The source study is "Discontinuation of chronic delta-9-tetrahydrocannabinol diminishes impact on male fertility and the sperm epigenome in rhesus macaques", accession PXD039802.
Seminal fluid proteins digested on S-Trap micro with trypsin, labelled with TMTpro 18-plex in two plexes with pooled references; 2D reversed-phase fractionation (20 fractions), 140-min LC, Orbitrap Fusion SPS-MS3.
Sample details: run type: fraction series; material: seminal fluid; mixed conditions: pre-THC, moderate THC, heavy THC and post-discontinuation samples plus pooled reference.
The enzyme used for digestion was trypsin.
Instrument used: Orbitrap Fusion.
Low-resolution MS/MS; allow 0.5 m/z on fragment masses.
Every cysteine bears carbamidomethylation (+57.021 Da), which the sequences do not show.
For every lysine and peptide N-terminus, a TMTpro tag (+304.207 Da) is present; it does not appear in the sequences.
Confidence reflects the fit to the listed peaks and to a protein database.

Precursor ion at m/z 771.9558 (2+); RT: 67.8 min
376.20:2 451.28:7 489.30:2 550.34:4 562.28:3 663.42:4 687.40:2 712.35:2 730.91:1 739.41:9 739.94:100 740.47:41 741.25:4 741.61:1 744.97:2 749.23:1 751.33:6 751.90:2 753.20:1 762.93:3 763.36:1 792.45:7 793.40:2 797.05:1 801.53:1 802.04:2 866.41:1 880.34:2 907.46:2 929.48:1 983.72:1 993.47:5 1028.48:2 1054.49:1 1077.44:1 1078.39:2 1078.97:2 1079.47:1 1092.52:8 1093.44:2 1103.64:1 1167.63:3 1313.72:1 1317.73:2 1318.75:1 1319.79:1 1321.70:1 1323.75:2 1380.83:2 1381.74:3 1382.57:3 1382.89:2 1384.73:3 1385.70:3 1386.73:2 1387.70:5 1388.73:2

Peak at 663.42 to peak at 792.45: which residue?
The observed gap, 129.03, agrees with the residue mass of glutamate (E), 129.04.

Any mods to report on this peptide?
Yes, the peptide is modified: oxidation on M3.

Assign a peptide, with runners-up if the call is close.
ALM(+15.99)DEIVK [very strong]

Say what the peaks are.
ion	m/z
b(7)	1092.52
y(4)	792.45
y(1)	451.28
b(4)	751.33
b(6)	993.47
y(2)	550.34
y(3)	663.42
prec-H2O 2+	762.93
y(7)	1167.63
b(5)	880.34
b(7) iso1	1093.44
y(4) iso1	793.40

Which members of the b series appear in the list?
b4, b5, b6 and b7.